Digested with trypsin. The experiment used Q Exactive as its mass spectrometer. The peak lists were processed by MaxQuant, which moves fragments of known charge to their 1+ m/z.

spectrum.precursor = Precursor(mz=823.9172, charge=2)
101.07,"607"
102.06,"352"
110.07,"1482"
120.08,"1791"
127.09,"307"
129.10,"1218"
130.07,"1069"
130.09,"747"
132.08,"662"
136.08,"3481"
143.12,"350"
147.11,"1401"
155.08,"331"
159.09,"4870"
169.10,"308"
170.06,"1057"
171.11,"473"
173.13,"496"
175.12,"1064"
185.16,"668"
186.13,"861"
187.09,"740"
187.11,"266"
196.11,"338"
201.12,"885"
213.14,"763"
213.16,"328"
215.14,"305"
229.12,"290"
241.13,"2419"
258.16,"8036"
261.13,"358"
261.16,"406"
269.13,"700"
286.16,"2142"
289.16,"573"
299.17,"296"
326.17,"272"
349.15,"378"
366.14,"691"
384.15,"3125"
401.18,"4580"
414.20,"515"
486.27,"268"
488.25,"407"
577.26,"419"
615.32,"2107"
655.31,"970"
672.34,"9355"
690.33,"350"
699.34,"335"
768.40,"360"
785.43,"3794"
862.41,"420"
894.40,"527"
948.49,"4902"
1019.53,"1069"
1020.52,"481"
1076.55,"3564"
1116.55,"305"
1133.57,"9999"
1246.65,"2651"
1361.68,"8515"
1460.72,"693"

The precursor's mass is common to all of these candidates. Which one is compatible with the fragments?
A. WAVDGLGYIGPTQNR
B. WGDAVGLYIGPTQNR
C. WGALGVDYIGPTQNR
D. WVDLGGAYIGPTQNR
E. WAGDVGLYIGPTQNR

WVDLGGAYIGPTQNR, choice D.

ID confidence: secure, 99%
Assigned peaks: Imm-Q 101.07, GP-CO internal 127.09, Imm-Y 136.08, LG-CO internal 143.12, GP internal 155.08, Imm-W 159.09, LG internal 171.11, y1+ 175.12, DL-CO internal 201.12, DL internal 229.12, a2+ 258.16, b2+ 286.16, y2+ 289.16, LGGA internal 299.17, GGAY internal 349.15, b3+ 401.18, y5+ 615.32, y6+ 672.34, b7+ 699.34, y7-NH3+ 768.40, y7+ 785.43, b8+ 862.41, y8+ 948.49, y9+ 1019.53, y10+ 1076.55, y11-NH3+ 1116.55, y11+ 1133.57, y12+ 1246.65, y13+ 1361.68